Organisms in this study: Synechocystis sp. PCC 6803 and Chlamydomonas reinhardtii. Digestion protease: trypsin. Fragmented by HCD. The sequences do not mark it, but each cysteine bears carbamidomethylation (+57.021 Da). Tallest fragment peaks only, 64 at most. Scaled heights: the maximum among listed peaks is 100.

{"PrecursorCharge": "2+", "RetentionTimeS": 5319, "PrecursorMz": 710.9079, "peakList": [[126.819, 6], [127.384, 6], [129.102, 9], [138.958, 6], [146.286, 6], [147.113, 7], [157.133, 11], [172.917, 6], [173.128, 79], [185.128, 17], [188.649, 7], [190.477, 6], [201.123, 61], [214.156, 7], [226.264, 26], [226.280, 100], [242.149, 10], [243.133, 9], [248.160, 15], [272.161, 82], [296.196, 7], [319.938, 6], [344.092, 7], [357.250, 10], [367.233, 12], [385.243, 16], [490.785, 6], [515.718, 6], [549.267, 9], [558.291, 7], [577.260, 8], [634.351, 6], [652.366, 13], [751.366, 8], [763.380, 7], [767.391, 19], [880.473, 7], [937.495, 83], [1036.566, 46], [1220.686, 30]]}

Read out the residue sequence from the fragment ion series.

Charge 2+ and m/z 710.9079 put the neutral mass of the precursor at 1419.801 Da.

y ions read from the C-terminal end; the starting point is water plus a proton (19.018):
y1 147.113: +128.095 = K
y2 248.160: +101.047 = T
y ion 652.366: +404.206 = an unread stretch
y ion 767.391: +115.025 = D
y ion 880.473: +113.082 = L/I
y ion 937.495: +57.022 = G
y ion 1036.566: +99.071 = V
y ion 1220.686: +184.120 = a gap that may be A + L/I (this step gives no order)
From the final y ion to the full peptide (MH+): 200.12 = a gap that may be L/I + S, or T + V (this step gives no order)

The b-ion series, read from the N-terminus, with a start of 1.007 (one proton):
b2 201.123: +200.116 = a gap that may be L/I + S, or T + V (this step gives no order)
b3 272.161: +71.038 = A
b4 385.243: +113.082 = L/I

That gives [200.116]ALVGLD[404.206]TK; these steps do not settle the rest. Each L may be isoleucine.

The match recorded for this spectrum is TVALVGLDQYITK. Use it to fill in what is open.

200.116 = TV (calculated 200.116)
404.206 = QYI (calculated 404.206)
Total: 1419.797 Da calculated, 1419.801 Da from the precursor.

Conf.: almost certain
Peaks accounted for: 129.102 is y1-H2O, 147.113 is y1, 157.133 is AL-CO internal, 173.128 is a2, 185.128 is AL internal, 201.123 is b2, 248.160 is y2, 272.161 is b3, 357.250 is a4, 367.233 is b4-H2O, 385.243 is b4, 634.351 is y5-H2O, 652.366 is y5, 767.391 is y6, 880.473 is y7, 937.495 is y8, 1036.566 is y9, 1220.686 is y11